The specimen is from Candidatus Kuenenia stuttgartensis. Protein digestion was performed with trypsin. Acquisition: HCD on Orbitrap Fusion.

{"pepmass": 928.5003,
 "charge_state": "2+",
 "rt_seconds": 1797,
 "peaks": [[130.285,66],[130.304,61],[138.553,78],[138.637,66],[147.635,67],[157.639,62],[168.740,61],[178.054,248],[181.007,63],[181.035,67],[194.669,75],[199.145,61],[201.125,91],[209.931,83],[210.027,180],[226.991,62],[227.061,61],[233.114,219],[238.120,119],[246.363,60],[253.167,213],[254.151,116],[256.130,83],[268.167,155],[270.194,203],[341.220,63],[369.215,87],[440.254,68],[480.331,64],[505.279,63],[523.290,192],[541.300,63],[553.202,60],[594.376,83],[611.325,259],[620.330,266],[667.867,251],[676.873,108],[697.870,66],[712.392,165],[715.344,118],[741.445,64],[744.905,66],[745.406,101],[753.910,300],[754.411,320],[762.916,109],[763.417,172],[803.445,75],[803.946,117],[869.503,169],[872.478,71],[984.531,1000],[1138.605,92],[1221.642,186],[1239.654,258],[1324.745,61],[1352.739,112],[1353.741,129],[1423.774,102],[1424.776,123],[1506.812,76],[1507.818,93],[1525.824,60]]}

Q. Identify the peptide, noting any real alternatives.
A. LRPINFQDPGTIATVVD
Est. probability: 99%
Not ruled out: none found

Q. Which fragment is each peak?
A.
199.15 internal VV
201.13 internal TV
233.11 y2+
238.12 internal PGT-H2O
253.17 b2-NH3+
256.13 internal PGT
270.19 b2+
369.22 internal PGTI
440.25 internal PGTIA
480.33 b4+
541.30 b9++
594.38 b5+
611.33 b11-H2O++
620.33 b11++
667.87 b12-H2O++
676.87 b12++
712.39 b13++
715.34 internal PINFQD
741.45 b6+
753.91 b14-H2O++
754.41 b14-H2O++ isotope
762.92 b14++
763.42 b14++ isotope
803.45 b15-H2O++
803.95 b15-H2O++ isotope
869.50 b7+
872.48 y9+
984.53 b8+
1138.61 b10+
1221.64 b11-H2O+
1239.65 b11+
1324.75 a12+
1352.74 b12+
1353.74 b12+ isotope
1423.77 b13+
1424.78 b13+ isotope
1506.81 b14-H2O+
1507.82 b14-H2O+ isotope

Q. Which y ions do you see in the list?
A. y2 and y9.

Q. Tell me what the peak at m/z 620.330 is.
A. You are looking at b11++ at m/z 620.330, which corresponds to the first 11 residues (LRPINFQDPGT), charge 2+.

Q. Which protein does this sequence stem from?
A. Hypothetical (Monoheme) protein (KsCSTR_07900, Q1PZE7, Kuenenia stuttgartiensis), residues 181 to 197.